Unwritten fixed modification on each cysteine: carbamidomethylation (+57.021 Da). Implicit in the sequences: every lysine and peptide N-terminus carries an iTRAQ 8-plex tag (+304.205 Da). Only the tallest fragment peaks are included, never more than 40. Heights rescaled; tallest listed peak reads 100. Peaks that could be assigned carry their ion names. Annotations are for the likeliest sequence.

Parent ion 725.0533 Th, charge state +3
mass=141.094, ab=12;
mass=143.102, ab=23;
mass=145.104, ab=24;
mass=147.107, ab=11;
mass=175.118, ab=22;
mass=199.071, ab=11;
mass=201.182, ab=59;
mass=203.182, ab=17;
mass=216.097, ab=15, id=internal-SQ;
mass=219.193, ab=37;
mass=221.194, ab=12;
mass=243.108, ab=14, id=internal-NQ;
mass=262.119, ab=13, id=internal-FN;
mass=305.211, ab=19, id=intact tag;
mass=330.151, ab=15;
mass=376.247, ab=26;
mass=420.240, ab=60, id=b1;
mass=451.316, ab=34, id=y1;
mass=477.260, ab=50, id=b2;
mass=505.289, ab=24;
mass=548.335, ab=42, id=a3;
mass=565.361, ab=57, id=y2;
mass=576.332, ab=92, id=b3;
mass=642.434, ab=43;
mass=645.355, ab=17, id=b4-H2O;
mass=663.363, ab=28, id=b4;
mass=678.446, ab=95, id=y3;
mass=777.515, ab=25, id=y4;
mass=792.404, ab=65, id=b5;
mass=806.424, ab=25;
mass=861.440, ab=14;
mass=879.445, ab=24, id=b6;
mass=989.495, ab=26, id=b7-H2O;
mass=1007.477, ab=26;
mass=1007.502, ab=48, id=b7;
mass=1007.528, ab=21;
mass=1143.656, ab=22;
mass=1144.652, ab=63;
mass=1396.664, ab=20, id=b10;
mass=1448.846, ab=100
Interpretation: DGVSESQFNQVLNK
Confidence: very strong
Formula: C80[13C]14H153N25[15N]2O31; Measured neutral mass: 2172.138 Da; Order not fixed by the main ion series: F8-Q10

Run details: The sample material stems from Arachis hypogaea. Experimental condition: run type: fraction series; material: shell; extract: high-pH reversed-phase peptide fraction; itraq channels: mixed treatment conditions. The protein sample was treated with trypsin for digestion. Source instrument: TripleTOF 5600.